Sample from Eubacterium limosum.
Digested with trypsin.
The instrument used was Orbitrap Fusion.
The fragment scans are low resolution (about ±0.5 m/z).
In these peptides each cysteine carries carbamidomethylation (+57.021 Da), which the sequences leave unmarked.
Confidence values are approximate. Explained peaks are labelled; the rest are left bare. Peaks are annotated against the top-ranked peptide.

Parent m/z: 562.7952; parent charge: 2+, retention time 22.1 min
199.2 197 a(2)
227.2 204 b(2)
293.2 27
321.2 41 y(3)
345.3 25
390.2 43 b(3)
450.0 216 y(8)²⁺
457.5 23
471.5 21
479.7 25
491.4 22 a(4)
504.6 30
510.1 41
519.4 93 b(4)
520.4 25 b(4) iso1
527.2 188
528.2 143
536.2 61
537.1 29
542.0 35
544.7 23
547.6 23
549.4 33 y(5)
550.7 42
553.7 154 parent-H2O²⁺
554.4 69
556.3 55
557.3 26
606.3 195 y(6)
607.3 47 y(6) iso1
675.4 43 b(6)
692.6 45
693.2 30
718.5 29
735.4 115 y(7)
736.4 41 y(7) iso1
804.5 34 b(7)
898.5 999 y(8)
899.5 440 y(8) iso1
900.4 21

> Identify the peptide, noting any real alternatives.
LIYEGVESSK
Estimated confidence: firm

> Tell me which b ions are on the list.
b2, b3, b4, b6 and b7.

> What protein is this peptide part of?
Lipid II isoglutaminyl synthase (glutamine-hydrolyzing) subunit MurT (murT, A0AAC9W4L2), residues 396 to 405.

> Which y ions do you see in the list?
y3, y5, y6, y7 and y8.

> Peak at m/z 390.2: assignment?
Identity of m/z 390.2: b(3) - the first 3 residues (LIY), charge 1+.